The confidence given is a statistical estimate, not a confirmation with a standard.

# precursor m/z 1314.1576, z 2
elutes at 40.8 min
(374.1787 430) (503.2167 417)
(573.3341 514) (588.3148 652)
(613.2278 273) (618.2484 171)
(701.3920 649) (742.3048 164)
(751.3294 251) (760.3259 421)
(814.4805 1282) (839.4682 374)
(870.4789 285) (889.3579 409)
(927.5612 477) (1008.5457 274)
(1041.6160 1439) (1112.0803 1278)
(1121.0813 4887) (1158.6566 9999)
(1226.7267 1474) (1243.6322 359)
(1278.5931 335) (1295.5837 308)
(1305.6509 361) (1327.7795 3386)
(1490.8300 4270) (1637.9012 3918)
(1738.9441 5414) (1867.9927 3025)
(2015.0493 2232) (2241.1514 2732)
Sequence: AAEDPEFETFYTK(+57.02)NILLNEGIR (prob. 0.90)
Modified residues: carbamidomethylation on K13
Chemical formula: C118H179N29O39
Precursor error: +3.5 ppm
Bond coverage: 13 of 21
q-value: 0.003
Taxon: Arabidopsis thaliana
Measured neutral mass: 2626.301 Da
Order not shown by the fragments: A1-D4, P5-E6, N18-R22
Matched peaks:
(374.1787 430)(?) (503.2167 417)(internal-PEFE)
(573.3341 514)(?) (588.3148 652)(y5)
(613.2278 273)(?) (618.2484 171)(?)
(701.3920 649)(y6) (742.3048 164)(b7-18)
(751.3294 251)(internal-PEFETF) (760.3259 421)(b7)
(814.4805 1282)(y7) (839.4682 374)(?)
(870.4789 285)(?) (889.3579 409)(b8)
(927.5612 477)(y8) (1008.5457 274)(?)
(1041.6160 1439)(y9) (1112.0803 1278)(y18-18^2)
(1121.0813 4887)(y18^2) (1158.6566 9999)(?)
(1226.7267 1474)(y10) (1243.6322 359)(?)
(1278.5931 335)(?) (1295.5837 308)(?)
(1305.6509 361)(parent-17^2) (1327.7795 3386)(y11)
(1490.8300 4270)(y12) (1637.9012 3918)(y13)
(1738.9441 5414)(y14) (1867.9927 3025)(y15)
(2015.0493 2232)(y16) (2241.1514 2732)(y18)

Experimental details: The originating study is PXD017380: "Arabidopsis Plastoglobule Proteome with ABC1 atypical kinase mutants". The sample analysed here came from Arabidopsis thaliana. Recorded for this sample: strain: Col-0; time: 2.5 weeks growth; medium: soil, 16 hour photoperiod. Enzyme used for proteolysis: trypsin. Source instrument: Q Exactive.